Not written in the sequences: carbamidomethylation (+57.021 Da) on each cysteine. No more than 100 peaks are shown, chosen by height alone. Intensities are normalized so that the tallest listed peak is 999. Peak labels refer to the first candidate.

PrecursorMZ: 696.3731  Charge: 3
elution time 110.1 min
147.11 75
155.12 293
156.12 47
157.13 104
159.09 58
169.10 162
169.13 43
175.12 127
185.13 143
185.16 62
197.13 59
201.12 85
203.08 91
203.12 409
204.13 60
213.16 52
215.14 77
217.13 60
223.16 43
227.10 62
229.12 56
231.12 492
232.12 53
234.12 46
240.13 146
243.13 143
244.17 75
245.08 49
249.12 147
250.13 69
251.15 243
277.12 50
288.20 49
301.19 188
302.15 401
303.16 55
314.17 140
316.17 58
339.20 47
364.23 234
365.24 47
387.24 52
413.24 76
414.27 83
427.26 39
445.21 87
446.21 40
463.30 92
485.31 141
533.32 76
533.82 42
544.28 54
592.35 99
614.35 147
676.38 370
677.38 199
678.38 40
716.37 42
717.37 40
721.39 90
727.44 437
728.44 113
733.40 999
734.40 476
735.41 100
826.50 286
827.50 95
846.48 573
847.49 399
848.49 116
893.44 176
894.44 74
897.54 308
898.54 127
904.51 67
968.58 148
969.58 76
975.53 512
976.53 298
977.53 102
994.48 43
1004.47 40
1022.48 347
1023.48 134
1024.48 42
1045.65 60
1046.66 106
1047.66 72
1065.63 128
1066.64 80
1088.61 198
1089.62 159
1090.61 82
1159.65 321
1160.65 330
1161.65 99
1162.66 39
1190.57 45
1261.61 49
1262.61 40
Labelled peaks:
147.11	y1
244.17	y2
301.19	y3
414.27	y4
485.31	y5
614.35	y6
727.44	y7
826.50	y8
897.54	y9
968.58	y10
1065.63	y11
533.32	y11++
251.15	b2
364.23	b3
463.30	b4
592.35	b5
721.39	b6
893.44	b8
1022.48	b9
1190.57	b11
1261.61	b12
1004.47	b9-H2O
223.16	a2
994.48	a9
240.13	PAA internal
314.17	IEA internal
339.20	PAAV internal
413.24	AVIE internal
427.26	IEAL internal
365.24	b3 isotope
533.82	y11++ isotope
728.44	y7 isotope
827.50	y8 isotope
894.44	b8 isotope
898.54	y9 isotope
969.58	y10 isotope
1023.48	b9 isotope
1024.48	b9 2nd isotope
1066.64	y11 isotope
1262.61	b12 isotope
Candidate peptides:
* LHIVEEGDEPAAVIEALGPK - 99%
Modified residues: none
Chemical formula: C93H151N23O31
Precursor error: +1.4 ppm
Bonds covered: 17 of 19
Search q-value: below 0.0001

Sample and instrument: Sample: Dicentrarchus labrax. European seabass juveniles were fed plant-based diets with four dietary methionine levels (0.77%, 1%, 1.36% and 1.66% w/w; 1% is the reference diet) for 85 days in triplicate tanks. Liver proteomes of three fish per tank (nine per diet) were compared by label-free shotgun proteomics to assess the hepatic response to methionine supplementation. Sample details: material: liver; time: 85 days of feeding. Cleavage enzyme: trypsin. Note that the instrument was Q Exactive.